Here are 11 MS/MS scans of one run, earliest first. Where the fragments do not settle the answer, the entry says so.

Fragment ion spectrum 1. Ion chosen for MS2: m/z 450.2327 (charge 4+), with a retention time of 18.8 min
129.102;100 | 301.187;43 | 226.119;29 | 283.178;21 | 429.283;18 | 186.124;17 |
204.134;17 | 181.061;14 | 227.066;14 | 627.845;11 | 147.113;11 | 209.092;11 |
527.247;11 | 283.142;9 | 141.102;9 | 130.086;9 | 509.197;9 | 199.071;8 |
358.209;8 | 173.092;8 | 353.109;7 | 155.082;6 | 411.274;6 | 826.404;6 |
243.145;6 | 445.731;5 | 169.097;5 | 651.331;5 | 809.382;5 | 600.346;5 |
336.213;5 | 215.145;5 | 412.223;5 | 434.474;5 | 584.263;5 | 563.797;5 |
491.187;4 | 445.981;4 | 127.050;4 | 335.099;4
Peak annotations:
  129.102 y_1-H2O
  301.187 y_3
  283.178 y_3-H2O
  429.283 y_4
  186.124 y_2-H2O
  204.134 y_2
  627.845 y_12++
  147.113 y_1
  527.247 int. PGKED
  130.086 y_1-NH3
  411.274 y_4-H2O
  826.404 b_7
  445.731 precursor-H2O++++
  809.382 b_7-NH3
  600.346 y_6
  215.145 y_4++
  584.263 int. PGKEDG
  563.797 y_11++
  445.981 precursor-H2O++++ M+1
Proposed peptide: (cam)-EDNKKPGKEDGNKPGK, probability 60% / EDNK(cam)KPGKEDGNKPGK, probability 10% / none of these, probability 30%

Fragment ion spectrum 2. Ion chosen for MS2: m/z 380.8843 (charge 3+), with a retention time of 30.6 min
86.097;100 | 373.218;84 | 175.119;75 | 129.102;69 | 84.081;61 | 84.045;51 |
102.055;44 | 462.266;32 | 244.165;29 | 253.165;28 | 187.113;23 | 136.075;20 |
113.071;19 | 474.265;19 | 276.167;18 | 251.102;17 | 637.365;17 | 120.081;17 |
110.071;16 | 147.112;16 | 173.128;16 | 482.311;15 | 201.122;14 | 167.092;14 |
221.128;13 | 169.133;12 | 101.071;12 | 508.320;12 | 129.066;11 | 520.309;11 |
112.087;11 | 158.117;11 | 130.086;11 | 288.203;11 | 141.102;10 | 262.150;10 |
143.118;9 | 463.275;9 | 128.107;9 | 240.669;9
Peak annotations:
  86.097 imm. L/I
  175.119 y_1
  84.045 imm. E-H2O
  102.055 imm. E
  474.265 y_4
  101.071 imm. Q
  112.087 imm. R-NH3
  143.118 a_1
Proposed peptide: (cam)-LQGTLPVEAR, probability 25% / TNRPPLSLSR, probability 5% / ISNLRSEPPK, probability 5% / none of these, probability 65%

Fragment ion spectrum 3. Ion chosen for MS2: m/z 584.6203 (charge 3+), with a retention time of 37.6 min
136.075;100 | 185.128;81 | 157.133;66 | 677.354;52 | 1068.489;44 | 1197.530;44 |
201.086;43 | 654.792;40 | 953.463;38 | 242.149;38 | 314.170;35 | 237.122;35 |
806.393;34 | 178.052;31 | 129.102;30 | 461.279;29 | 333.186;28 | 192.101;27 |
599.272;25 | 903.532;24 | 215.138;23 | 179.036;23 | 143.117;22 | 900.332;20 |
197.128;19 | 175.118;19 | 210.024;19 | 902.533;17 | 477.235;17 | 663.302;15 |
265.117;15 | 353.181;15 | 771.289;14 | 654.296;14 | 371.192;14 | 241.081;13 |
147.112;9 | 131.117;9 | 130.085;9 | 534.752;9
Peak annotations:
  185.128 b_2
  157.133 a_2
  677.354 y_6
  1068.489 y_9
  1197.530 y_10
  201.086 int. AE
  953.463 y_8
  242.149 int. LQ
  314.170 b_3
  806.393 y_7
  461.279 y_4
  333.186 y_3
  599.272 y_10++
  175.118 y_1
  477.235 y_8++
  663.302 y_11++
  353.181 int. ELQ-H2O
  654.296 y_11-H2O++
  371.192 int. ELQ
  534.752 y_9++
Proposed peptide: IAELQEDFESEKASR, probability 99%
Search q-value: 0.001; Taxon: Homo sapiens

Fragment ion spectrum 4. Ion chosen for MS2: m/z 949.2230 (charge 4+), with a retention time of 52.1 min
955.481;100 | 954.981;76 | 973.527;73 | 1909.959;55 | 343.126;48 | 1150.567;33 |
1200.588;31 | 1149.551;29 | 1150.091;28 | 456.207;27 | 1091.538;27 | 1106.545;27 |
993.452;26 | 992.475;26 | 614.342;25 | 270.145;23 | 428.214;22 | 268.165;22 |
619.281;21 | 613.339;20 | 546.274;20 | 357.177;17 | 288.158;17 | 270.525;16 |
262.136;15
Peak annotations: -
Proposed peptide: none found

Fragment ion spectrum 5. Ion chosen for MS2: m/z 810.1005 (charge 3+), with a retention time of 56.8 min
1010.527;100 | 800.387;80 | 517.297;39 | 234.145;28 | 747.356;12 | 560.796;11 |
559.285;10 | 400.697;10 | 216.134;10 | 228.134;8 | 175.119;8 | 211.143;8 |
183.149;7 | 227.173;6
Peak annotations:
  1010.527 y_10
  800.387 y_8
  560.796 y_11-H2O++
  559.285 y_5
  400.697 y_8++
  216.134 b_2
  228.134 int. VQ
  175.119 y_1
  211.143 int. PL
  183.149 int. PL-CO
  227.173 int. LL
Proposed peptide: SKPDPEVGPLLGVQPLPGSPTADR picked at isotope +1, probability 60% / none of these, probability 40%

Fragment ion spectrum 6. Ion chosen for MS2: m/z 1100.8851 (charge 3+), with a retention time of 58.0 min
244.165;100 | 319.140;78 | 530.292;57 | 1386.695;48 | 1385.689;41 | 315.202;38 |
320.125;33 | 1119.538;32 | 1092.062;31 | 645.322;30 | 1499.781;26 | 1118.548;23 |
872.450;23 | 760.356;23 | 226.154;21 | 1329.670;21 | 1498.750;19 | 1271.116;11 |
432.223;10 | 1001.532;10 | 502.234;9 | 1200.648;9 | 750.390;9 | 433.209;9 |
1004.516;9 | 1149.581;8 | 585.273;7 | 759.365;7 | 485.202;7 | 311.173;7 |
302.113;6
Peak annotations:
  244.165 y_2
  319.140 b_3
  530.292 y_5
  1386.695 y_13
  315.202 y_3
  1092.062 y_21++
  645.322 y_6
  1499.781 y_14
  1118.548 b_10
  760.356 y_7
  226.154 y_2-H2O
  1329.670 y_12
  1271.116 y_24++
  432.223 b_4
  1001.532 y_9
  750.390 y_14++
  1149.581 y_22++
  759.365 b_14++
  302.113 b_3-NH3
Proposed peptide: NGFIQSLKDDPSQSANVLGEAQKLN(deam)DSQAPK, probability 55% / NGFIQSLKDDPSQSANVLGEAQ(deam)KLNDSQAPK, probability 30% / none of these, probability 15%
Taxon: Staphylococcus aureus

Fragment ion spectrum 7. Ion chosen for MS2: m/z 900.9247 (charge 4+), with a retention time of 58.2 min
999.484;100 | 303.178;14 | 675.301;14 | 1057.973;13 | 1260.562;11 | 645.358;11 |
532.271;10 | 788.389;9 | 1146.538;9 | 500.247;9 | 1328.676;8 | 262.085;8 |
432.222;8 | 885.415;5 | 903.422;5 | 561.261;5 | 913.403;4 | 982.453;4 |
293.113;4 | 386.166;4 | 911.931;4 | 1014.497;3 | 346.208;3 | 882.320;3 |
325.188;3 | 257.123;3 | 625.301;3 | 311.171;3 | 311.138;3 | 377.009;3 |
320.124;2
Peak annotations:
  999.484 y_8
  303.178 y_2
  675.301 y_5
  1057.973 b_18++
  1260.562 y_10
  788.389 y_6
  1146.538 b_10
  500.247 y_8++
  262.085 int. NM(ox)
  432.222 y_3
  885.415 b_8-H2O
  903.422 b_8
  561.261 y_4
  982.453 y_8-NH3
  293.113 int. YE
  386.166 b_4
  911.931 b_16++
  325.188 int. PNL
  257.123 int. QQ
  311.138 int. FY
Proposed peptide: ADAQQNKFN(deam)KDQQSAFYEILNM(ox)PNLNEEQR, probability 25% / ADAQQN(deam)KFNKDQQSAFYEILNM(ox)PNLNEEQR, probability 25% / ADAQQNKFNKDQQ(deam)SAFYEILNM(ox)PNLNEEQR, probability 10% / ADAQQNKFNKDQ(deam)QSAFYEILNM(ox)PNLNEEQR, probability 10% / none of these, probability 30%

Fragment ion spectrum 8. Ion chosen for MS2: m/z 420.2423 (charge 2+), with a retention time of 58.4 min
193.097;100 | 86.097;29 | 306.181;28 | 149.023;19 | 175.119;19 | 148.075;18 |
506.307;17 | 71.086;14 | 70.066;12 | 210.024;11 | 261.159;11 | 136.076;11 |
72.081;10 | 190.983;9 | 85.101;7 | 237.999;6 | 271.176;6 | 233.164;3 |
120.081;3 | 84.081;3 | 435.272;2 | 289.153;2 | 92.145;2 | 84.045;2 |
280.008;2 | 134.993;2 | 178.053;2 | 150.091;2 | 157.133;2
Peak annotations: -
Proposed peptide: none found

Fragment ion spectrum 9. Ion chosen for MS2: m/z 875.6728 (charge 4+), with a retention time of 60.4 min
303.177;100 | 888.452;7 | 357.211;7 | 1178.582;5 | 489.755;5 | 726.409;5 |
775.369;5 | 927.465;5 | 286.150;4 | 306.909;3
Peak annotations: -
Proposed peptide: no confident match

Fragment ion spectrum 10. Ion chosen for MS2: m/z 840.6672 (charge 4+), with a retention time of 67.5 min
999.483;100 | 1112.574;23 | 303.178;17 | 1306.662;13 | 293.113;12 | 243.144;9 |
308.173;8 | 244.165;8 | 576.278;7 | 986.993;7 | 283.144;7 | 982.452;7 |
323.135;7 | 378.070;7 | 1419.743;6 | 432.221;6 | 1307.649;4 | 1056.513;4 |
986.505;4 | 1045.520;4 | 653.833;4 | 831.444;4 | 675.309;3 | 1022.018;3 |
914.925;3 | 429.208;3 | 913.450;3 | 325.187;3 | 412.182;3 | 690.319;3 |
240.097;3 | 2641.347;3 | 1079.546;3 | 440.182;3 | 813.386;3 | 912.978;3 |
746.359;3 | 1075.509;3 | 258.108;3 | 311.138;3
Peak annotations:
  999.483 y_8
  1112.574 y_9
  303.178 y_2
  1306.662 y_10
  293.113 int. YE
  308.173 int. LH(cam)
  576.278 b_5
  283.144 int. FY-CO
  982.452 y_8-NH3
  1419.743 y_11
  432.221 y_3
  986.505 y_15++
  653.833 y_10++
  831.444 y_13++
  675.309 y_5
  1022.018 y_16++
  429.208 b_4
  325.187 int. LPN
  412.182 b_4-NH3
  690.319 b_6
  240.097 int. EQ-H2O
  440.182 int. FYE
  912.978 y_14++
  1075.509 b_9
  258.108 int. EQ
  311.138 int. FY
Proposed peptide: ADNKFNKEQQNAFYEILH(cam)LPNLNEEQR, probability 90%
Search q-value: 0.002; Taxon: Staphylococcus aureus

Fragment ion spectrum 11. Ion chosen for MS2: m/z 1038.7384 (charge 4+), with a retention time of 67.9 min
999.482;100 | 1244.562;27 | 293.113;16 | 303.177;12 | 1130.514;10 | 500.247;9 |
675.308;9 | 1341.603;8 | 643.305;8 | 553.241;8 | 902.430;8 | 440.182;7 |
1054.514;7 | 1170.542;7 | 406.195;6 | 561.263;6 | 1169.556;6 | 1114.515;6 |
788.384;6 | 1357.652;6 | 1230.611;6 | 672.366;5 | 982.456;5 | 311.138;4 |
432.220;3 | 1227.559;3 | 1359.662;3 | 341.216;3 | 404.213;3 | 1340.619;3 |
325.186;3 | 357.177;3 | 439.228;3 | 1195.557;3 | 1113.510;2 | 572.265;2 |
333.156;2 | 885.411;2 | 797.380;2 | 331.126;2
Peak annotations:
  999.482 y_8
  1244.562 y_10
  293.113 int. YE
  303.177 y_2
  1130.514 y_9
  500.247 y_8++
  675.308 y_5
  1341.603 b_23++
  643.305 b_6
  902.430 y_7
  440.182 int. FYE
  1054.514 b_10
  1170.542 y_29+++
  406.195 int. YEI
  561.263 y_4
  1169.556 b_11
  788.384 y_6
  1357.652 y_11
  982.456 y_8-NH3
  311.138 int. FY
  432.220 y_3
  1227.559 y_10-NH3
  341.216 int. ILN
  1340.619 y_11-NH3
  325.186 int. PNL
  357.177 b_3
  439.228 int. PNLN
  1195.557 b_21++
  1113.510 y_9-NH3
  572.265 b_5
  333.156 int. NAF
  885.411 y_7-NH3
  797.380 b_21+++
  331.126 int. NES
Proposed peptide: LNESQAPKADN(deam)NFNKEQQNAFYEILNMPNLNEEQR, probability 45% / LNESQAPKADNNFNKEQQN(deam)AFYEILNMPNLNEEQR, probability 15% / LNESQAPKADNNFN(deam)KEQQNAFYEILNMPNLNEEQR, probability 15% / LNESQAPKADNN(deam)FNKEQQNAFYEILNMPNLNEEQR, probability 10% / none of these, probability 15%
Taxon: Staphylococcus aureus

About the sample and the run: Material from Homo sapiens was analysed. Affinity purification mass spectrometry of CTCF immunoprecipitates from a Wilms tumour cell line overexpressing CTCF, to map co-associated SWI/SNF chromatin remodeling complex subunits. Lysates were treated with or without Benzonase to remove DNA/RNA-mediated associations, and an IgG immunoprecipitation served as negative control. The sample: strain: WiT49; material: cell lysate immunoprecipitate; genotype: CTCF overexpression; treatment: anti-CTCF immunoprecipitation; lysate pretreatment: Benzonase. Protease for the digest: trypsin. The measurements used Q Exactive HF as the mass spectrometer and HCD for fragmentation.